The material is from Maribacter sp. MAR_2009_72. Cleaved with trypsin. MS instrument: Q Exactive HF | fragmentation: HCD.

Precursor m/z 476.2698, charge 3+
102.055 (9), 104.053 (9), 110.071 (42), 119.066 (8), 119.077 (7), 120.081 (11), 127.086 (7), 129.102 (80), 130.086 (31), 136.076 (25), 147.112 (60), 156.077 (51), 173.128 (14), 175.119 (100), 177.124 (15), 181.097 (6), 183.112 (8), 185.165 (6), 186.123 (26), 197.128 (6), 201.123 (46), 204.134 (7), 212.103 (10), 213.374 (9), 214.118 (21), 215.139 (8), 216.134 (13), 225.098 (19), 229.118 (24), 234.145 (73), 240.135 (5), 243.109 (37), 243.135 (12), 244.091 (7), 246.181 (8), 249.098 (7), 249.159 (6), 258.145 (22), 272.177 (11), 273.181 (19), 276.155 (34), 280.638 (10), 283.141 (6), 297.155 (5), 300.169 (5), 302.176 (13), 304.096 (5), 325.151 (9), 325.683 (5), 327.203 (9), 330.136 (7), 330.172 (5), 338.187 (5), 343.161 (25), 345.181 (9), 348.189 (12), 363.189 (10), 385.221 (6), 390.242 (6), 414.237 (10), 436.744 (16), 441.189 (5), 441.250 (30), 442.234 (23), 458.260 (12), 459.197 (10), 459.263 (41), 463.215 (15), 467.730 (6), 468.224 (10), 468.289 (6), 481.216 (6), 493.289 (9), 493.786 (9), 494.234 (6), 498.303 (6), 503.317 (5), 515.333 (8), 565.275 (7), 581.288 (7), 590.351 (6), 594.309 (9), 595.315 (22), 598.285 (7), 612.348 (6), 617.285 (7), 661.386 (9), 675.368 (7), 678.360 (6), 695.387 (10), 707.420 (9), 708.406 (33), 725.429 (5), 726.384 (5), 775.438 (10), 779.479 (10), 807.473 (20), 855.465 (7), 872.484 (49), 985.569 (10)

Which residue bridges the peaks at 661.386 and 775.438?
Gap 114.052: asparagine (N), residue mass 114.043.

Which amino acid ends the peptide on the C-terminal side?
Residue: lysine (K).

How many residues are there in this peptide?
Its length is 13 residues.

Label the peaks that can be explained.
y(1) 147.112
y(4) 503.317
y(5) 590.351
y(6) 661.386
y(7) 775.438
y(8) 872.484
y(8) 2+ 436.744
y(9) 985.569
y(9) 2+ 493.289
b(2) 229.118
b(3) 343.161
b(4) 442.234
y(1)-H2O 129.102
y(1)-NH3 130.086
y(8)-NH3 855.465
b(3)-H2O 325.151
a(2) 201.123
a(4) 414.237
int PNA 283.141
int NVL 327.203
int PNASEV 598.285
E immonium 102.055
y(9) 2+ isotope 493.786

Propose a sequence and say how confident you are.
VENVLPNASEVKK
Certainty: 0.99
Runners-up: none

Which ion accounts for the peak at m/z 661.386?
m/z 661.386 = y(6); the last 6 residues (ASEVKK), charge 1+.

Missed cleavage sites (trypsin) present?
Cleavage was missed after K12, for a total of 1.

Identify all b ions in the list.
b2, b3 and b4.